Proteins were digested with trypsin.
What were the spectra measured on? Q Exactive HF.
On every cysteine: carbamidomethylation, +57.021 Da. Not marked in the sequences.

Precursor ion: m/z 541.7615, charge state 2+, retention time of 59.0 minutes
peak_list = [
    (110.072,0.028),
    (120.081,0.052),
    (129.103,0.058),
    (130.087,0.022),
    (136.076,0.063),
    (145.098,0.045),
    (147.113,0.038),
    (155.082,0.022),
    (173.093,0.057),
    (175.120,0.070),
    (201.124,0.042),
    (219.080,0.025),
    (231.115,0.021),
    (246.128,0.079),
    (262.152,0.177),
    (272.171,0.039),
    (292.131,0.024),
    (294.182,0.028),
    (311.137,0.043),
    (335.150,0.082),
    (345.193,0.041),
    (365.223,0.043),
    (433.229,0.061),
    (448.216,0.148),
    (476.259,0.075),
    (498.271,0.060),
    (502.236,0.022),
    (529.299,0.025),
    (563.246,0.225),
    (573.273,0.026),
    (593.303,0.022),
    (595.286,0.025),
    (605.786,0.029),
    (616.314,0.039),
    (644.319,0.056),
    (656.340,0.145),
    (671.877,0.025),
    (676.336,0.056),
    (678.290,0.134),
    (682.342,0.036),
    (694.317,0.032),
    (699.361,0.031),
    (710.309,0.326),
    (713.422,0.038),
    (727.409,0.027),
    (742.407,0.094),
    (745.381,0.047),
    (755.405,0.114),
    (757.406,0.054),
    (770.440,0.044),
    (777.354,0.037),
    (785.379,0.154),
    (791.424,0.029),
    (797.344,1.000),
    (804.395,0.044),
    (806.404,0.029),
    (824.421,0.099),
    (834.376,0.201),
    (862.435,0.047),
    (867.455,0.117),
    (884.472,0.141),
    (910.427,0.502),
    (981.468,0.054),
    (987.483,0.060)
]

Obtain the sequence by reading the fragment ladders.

With a charge of 2+, the precursor at m/z 541.7615 amounts to 1081.508 Da as a neutral molecule.

We read the y series from the C-terminus, starting from water plus a proton (19.018):
y1 175.120: +156.102 = R
y2 262.152: +87.032 = S
y(n) 448.216: +186.064 = a gap that could be W, or A + D, or E + G
y(n) 563.246: +115.030 = D
y(n) 710.309: +147.063 = F
y(n) 797.344: +87.035 = S
y(n) 910.427: +113.083 = L/I
y(n) 981.468: +71.041 = A
Last y -> MH+ (whole peptide): 101.05 = T

These steps get as far as TALSFD<gap 186.064>SR, leaving the gaps open. Each L may be isoleucine.

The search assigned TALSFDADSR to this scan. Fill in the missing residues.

- AD: calculated 186.064, observed 186.064
The peptide's calculated mass is 1081.504 Da.

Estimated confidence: secure
Fragment matches: 120.081 = imm. F; 145.098 = a2; 155.082 = b2-H2O; 173.093 = b2; 175.120 = y1; 201.124 = LS internal; 262.152 = y2; 448.216 = y4; 563.246 = y5; 710.309 = y6; 797.344 = y7; 910.427 = y8; 981.468 = y9